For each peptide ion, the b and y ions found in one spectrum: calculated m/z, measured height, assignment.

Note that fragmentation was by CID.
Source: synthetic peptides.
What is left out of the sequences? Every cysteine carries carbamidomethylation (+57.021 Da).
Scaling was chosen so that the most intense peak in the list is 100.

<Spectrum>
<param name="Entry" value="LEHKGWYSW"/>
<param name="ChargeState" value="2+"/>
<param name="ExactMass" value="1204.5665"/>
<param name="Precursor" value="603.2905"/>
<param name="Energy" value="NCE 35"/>
<mzs>205.097 243.134 283.158 292.129 376.198 380.193 455.193 457.730 482.227 501.246 508.288 546.749 565.309 641.272 698.293 751.389 826.388 914.452 963.447 1001.484 1092.490</mzs>
<intensities>11 5 1 19 1 9 7 5 100 28 7 8 2 1 2 16 13 29 22 16 1</intensities>
<label>"y(1)" "b(2)" "b(5) 2+" "y(2)" "b(6) 2+" "b(3)" "y(3)" "b(7) 2+" "y(7) 2+" "b(8) 2+" "b(4)" "y(8) 2+" "b(5)" "y(4)" "y(5)" "b(6)" "y(6)" "b(7)" "y(7)" "b(8)" "y(8)"</label>
</Spectrum>

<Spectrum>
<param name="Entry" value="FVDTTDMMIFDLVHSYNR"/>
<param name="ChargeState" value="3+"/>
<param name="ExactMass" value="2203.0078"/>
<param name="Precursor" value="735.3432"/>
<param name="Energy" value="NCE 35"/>
<mzs>247.144 270.132 289.162 338.662 362.171 388.196 444.738 452.225 463.219 502.251 539.257 564.266 575.786 632.328 676.316 679.293 697.848 775.385 810.334 820.882 833.386 871.405 876.902 888.469 941.374 1003.496 1054.458 1150.564 1201.527 1263.648 1316.554 1429.638</mzs>
<intensities>42 1 1 6 20 1 6 4 9 3 9 9 12 21 15 13 30 2 5 100 1 88 1 4 5 3 3 2 1 3 1 1</intensities>
<label>"b(2)" "y(4) 2+" "y(2)" "y(5) 2+" "b(3)" "y(6) 2+" "y(7) 2+" "y(3)" "b(4)" "y(8) 2+" "y(4)" "b(5)" "y(9) 2+" "y(10) 2+" "y(5)" "b(6)" "y(11) 2+" "y(6)" "b(7)" "y(13) 2+" "b(14) 2+" "y(14) 2+" "b(15) 2+" "y(7)" "b(8)" "y(8)" "b(9)" "y(9)" "b(10)" "y(10)" "b(11)" "b(12)"</label>
</Spectrum>

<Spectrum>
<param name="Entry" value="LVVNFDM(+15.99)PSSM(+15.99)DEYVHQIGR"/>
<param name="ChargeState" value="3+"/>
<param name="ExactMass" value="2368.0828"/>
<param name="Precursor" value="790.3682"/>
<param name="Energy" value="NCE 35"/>
<mzs>232.140 237.145 305.675 312.228 345.224 355.209 426.271 436.741 473.283 501.262 558.775 573.340 610.342 632.293 675.809 688.366 709.410 767.851 835.402 841.369 872.474 898.883 932.455 948.911 972.417 1001.516 1012.940 1019.487 1029.438 1078.972 1106.519 1116.543 1128.507 1253.554 1263.579 1350.611 1368.581 1437.643 1497.624 1534.695 1660.687 1681.731 1759.755</mzs>
<intensities>1 1 1 3 1 1 3 1 3 2 1 7 6 2 4 5 3 81 5 37 2 82 1 1 52 2 2 1 100 93 1 1 3 1 1 1 1 1 1 1 1 1 1</intensities>
<label>"y(2)" "y(4) 2+" "y(5) 2+" "b(3)" "y(3)" "y(6) 2+" "b(4)" "y(7) 2+" "y(4)" "y(8) 2+" "y(9) 2+" "b(5)" "y(5)" "y(10) 2+" "y(11) 2+" "b(6)" "y(6)" "y(13) 2+" "b(7)" "y(14) 2+" "y(7)" "y(15) 2+" "b(8)" "b(16) 2+" "y(16) 2+" "y(8)" "b(17) 2+" "b(9)" "y(17) 2+" "y(18) 2+" "b(10)" "y(9)" "y(19) 2+" "b(11)" "y(10)" "y(11)" "b(12)" "y(12)" "b(13)" "y(13)" "b(14)" "y(14)" "b(15)"</label>
</Spectrum>

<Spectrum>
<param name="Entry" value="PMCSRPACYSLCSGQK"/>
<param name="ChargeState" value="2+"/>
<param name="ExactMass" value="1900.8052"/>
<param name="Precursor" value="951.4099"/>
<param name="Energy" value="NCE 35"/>
<mzs>275.171 332.193 389.131 419.225 476.163 551.736 562.228 579.255 587.255 605.744 632.264 662.286 692.340 713.832 729.317 742.301 757.348 779.372 785.817 800.354 814.328 837.363 878.357 902.883 942.435 960.385 1102.466 1123.448 1173.503 1210.480 1270.555 1323.564 1426.657 1483.595 1513.689 1570.627 1627.648 1755.707</mzs>
<intensities>1 6 4 21 3 2 5 21 1 18 42 5 10 1 2 5 4 28 4 24 2 28 37 16 100 1 23 30 2 15 54 65 4 12 4 8 14 8</intensities>
<label>"y(2)" "y(3)" "b(3)" "y(4)" "b(4)" "y(9) 2+" "b(9) 2+" "y(5)" "y(10) 2+" "b(10) 2+" "b(5)" "b(11) 2+" "y(6)" "y(12) 2+" "b(6)" "b(12) 2+" "y(13) 2+" "y(7)" "b(13) 2+" "b(7)" "b(14) 2+" "y(14) 2+" "b(15) 2+" "y(15) 2+" "y(8)" "b(8)" "y(9)" "b(9)" "y(10)" "b(10)" "y(11)" "b(11)" "y(12)" "b(12)" "y(13)" "b(13)" "b(14)" "b(15)"</label>
</Spectrum>

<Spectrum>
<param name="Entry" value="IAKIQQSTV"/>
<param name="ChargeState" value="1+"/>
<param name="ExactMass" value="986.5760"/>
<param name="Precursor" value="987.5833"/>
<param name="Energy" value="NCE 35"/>
<mzs>313.223 426.307 434.225 554.366 562.283 675.367 682.425 769.457 803.462 870.504 874.499</mzs>
<intensities>3 16 3 39 23 12 75 70 62 100 7</intensities>
<label>"b(3)" "b(4)" "y(4)" "b(5)" "y(5)" "y(6)" "b(6)" "b(7)" "y(7)" "b(8)" "y(8)"</label>
</Spectrum>

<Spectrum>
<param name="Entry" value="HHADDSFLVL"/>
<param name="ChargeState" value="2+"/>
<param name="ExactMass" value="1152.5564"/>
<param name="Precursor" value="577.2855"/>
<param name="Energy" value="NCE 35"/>
<mzs>231.170 275.125 288.612 332.128 344.254 346.162 405.662 461.189 462.204 491.323 511.738 663.248 693.382 808.409 810.317 879.446 923.401 1016.505 1022.469</mzs>
<intensities>5 1 1 1 1 1 1 1 42 1 100 1 1 1 4 1 26 1 2</intensities>
<label>"y(2)" "b(2)" "b(5) 2+" "b(6) 2+" "y(3)" "b(3)" "b(7) 2+" "b(4)" "b(8) 2+" "y(4)" "b(9) 2+" "b(6)" "y(6)" "y(7)" "b(7)" "y(8)" "b(8)" "y(9)" "b(9)"</label>
</Spectrum>

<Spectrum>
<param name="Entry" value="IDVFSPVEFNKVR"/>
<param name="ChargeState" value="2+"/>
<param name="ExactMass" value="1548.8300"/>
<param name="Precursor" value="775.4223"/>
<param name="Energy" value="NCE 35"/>
<mzs>229.118 274.187 328.187 396.722 402.282 446.256 475.255 494.782 516.325 538.298 562.287 611.833 638.832 659.340 661.367 663.394 688.366 718.880 758.408 792.436 887.451 891.505 988.557 1034.519 1075.589 1148.562 1222.658 1276.657 1321.726 1375.726 1436.753</mzs>
<intensities>2 3 9 1 4 1 3 20 8 27 5 26 1 2 69 15 1 15 8 14 2 7 100 1 54 1 16 1 1 4 1</intensities>
<label>"b(2)" "y(2)" "b(3)" "y(6) 2+" "y(3)" "y(7) 2+" "b(4)" "y(8) 2+" "y(4)" "y(9) 2+" "b(5)" "y(10) 2+" "b(11) 2+" "b(6)" "y(11) 2+" "y(5)" "b(12) 2+" "y(12) 2+" "b(7)" "y(6)" "b(8)" "y(7)" "y(8)" "b(9)" "y(9)" "b(10)" "y(10)" "b(11)" "y(11)" "b(12)" "y(12)"</label>
</Spectrum>

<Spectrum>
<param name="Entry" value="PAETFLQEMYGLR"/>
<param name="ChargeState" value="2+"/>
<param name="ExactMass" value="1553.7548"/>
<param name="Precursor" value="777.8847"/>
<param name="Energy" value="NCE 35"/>
<mzs>288.203 298.140 345.224 399.187 505.260 508.288 546.256 578.795 629.318 639.328 659.340 693.840 729.358 768.371 787.398 896.429 916.441 1009.514 1047.482 1156.582 1210.545 1257.630 1267.566 1380.650 1386.672 1457.709</mzs>
<intensities>4 20 24 14 1 41 21 1 2 39 29 2 2 100 7 91 17 91 17 47 19 36 4 13 21 4</intensities>
<label>"y(2)" "b(3)" "y(3)" "b(4)" "y(8) 2+" "y(4)" "b(5)" "y(9) 2+" "y(10) 2+" "y(5)" "b(6)" "y(11) 2+" "y(12) 2+" "y(6)" "b(7)" "y(7)" "b(8)" "y(8)" "b(9)" "y(9)" "b(10)" "y(10)" "b(11)" "b(12)" "y(11)" "y(12)"</label>
</Spectrum>

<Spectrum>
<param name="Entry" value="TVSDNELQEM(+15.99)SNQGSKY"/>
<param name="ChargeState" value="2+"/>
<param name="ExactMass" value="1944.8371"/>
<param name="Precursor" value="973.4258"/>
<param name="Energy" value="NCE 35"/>
<mzs>288.155 310.176 397.208 403.182 454.230 517.225 530.224 582.288 594.253 646.268 650.796 696.331 715.317 759.352 772.338 783.363 829.852 873.368 882.889 887.411 922.902 930.399 1016.453 1059.441 1163.489 1187.500 1250.521 1300.584 1364.563 1429.626 1492.622 1543.669 1549.643 1636.676 1658.696 1745.728 1764.771</mzs>
<intensities>1 5 7 3 26 3 1 13 1 9 2 22 2 10 8 51 7 100 6 18 3 48 13 79 16 76 7 48 10 13 20 9 6 11 4 7 1</intensities>
<label>"b(3)" "y(2)" "y(3)" "b(4)" "y(4)" "b(5)" "y(9) 2+" "y(5)" "y(10) 2+" "b(6)" "y(11) 2+" "y(6)" "y(12) 2+" "b(7)" "y(13) 2+" "y(7)" "y(14) 2+" "y(15) 2+" "b(16) 2+" "b(8)" "y(16) 2+" "y(8)" "b(9)" "y(9)" "b(10)" "y(10)" "b(11)" "y(11)" "b(12)" "y(12)" "b(13)" "y(13)" "b(14)" "b(15)" "y(14)" "y(15)" "b(16)"</label>
</Spectrum>

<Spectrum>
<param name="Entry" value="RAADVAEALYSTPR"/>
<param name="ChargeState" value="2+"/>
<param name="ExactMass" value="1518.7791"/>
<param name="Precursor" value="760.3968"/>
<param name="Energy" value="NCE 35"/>
<mzs>228.146 272.172 299.183 357.182 373.219 392.701 404.222 414.210 449.243 460.251 468.743 504.261 513.278 574.291 584.315 611.309 623.315 673.341 682.346 713.358 736.399 784.395 807.436 897.479 936.479 1007.516 1060.542 1106.584 1147.574 1221.611 1248.622 1292.648 1345.675 1363.685</mzs>
<intensities>1 3 4 1 2 1 1 71 1 3 1 4 4 1 4 1 4 1 1 21 14 10 25 13 4 14 9 100 4 6 10 4 2 10</intensities>
<label>"b(2)" "y(2)" "b(3)" "b(7) 2+" "y(3)" "b(8) 2+" "y(7) 2+" "b(4)" "b(9) 2+" "y(4)" "y(8) 2+" "y(9) 2+" "b(5)" "b(11) 2+" "b(6)" "y(11) 2+" "y(5)" "b(13) 2+" "y(13) 2+" "b(7)" "y(6)" "b(8)" "y(7)" "b(9)" "y(8)" "y(9)" "b(10)" "y(10)" "b(11)" "y(11)" "b(12)" "y(12)" "b(13)" "y(13)"</label>
</Spectrum>

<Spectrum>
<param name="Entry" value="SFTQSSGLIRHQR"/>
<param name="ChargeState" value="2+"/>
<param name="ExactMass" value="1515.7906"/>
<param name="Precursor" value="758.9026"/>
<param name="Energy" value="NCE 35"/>
<mzs>235.108 303.178 336.155 411.756 440.236 440.267 464.214 483.783 527.299 539.288 551.246 591.329 596.338 607.817 638.278 641.852 671.847 695.299 709.422 715.387 808.384 822.506 879.527 921.468 966.559 1053.591 1077.569 1181.650 1214.628 1282.698 1342.686</mzs>
<intensities>7 18 10 5 100 100 4 14 16 3 7 13 13 8 4 34 34 22 15 24 7 4 11 7 5 8 66 2 29 1 78</intensities>
<label>"b(2)" "y(2)" "b(3)" "y(6) 2+" "y(3)" "y(7) 2+" "b(4)" "y(8) 2+" "y(9) 2+" "b(10) 2+" "b(5)" "y(10) 2+" "y(4)" "b(11) 2+" "b(6)" "y(11) 2+" "b(12) 2+" "b(7)" "y(5)" "y(12) 2+" "b(8)" "y(6)" "y(7)" "b(9)" "y(8)" "y(9)" "b(10)" "y(10)" "b(11)" "y(11)" "b(12)"</label>
</Spectrum>

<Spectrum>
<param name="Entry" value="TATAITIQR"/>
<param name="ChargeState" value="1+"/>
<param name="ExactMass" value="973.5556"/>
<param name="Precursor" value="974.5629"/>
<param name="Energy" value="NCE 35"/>
<mzs>303.178 345.177 416.262 458.261 517.309 559.309 630.393 672.393 701.430 800.451 802.478 873.515</mzs>
<intensities>36 29 49 43 52 63 26 24 100 11 67 50</intensities>
<label>"y(2)" "b(4)" "y(3)" "b(5)" "y(4)" "b(6)" "y(5)" "b(7)" "y(6)" "b(8)" "y(7)" "y(8)"</label>
</Spectrum>

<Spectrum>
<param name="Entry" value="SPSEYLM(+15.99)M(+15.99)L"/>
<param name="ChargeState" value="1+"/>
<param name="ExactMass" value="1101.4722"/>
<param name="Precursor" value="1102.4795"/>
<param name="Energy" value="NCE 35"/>
<mzs>401.167 426.173 539.257 564.230 677.314 702.320 824.349 831.363 918.395 971.385 1015.448</mzs>
<intensities>7 35 38 9 33 47 48 13 33 100 22</intensities>
<label>"b(4)" "y(3)" "y(4)" "b(5)" "b(6)" "y(5)" "b(7)" "y(6)" "y(7)" "b(8)" "y(8)"</label>
</Spectrum>

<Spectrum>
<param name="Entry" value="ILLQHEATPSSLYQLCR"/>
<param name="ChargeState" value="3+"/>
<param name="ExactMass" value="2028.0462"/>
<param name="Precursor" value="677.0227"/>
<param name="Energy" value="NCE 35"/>
<mzs>227.175 288.650 335.150 340.259 367.713 370.181 403.232 426.723 448.234 468.318 470.239 502.282 545.798 562.282 576.292 589.314 605.377 612.806 645.856 727.388 734.420 739.356 781.375 791.417 805.457 845.404 847.959 852.440 901.946 906.504 927.975 939.472 958.488 1026.504 1090.589 1123.556 1177.621 1290.705 1424.684 1453.769</mzs>
<intensities>2 1 24 1 1 12 2 2 34 1 3 1 7 100 46 17 2 13 58 40 1 94 2 39 12 1 45 10 18 64 23 9 2 5 4 11 4 7 1 2</intensities>
<label>"b(2)" "y(4) 2+" "y(2)" "b(3)" "b(6) 2+" "y(5) 2+" "b(7) 2+" "y(6) 2+" "y(3)" "b(4)" "y(7) 2+" "b(9) 2+" "b(10) 2+" "y(9) 2+" "y(4)" "b(11) 2+" "b(5)" "y(10) 2+" "b(12) 2+" "b(13) 2+" "b(6)" "y(5)" "y(13) 2+" "b(14) 2+" "b(7)" "y(14) 2+" "b(15) 2+" "y(6)" "y(15) 2+" "b(8)" "b(16) 2+" "y(7)" "y(16) 2+" "y(8)" "b(10)" "y(9)" "b(11)" "b(12)" "y(12)" "b(13)"</label>
</Spectrum>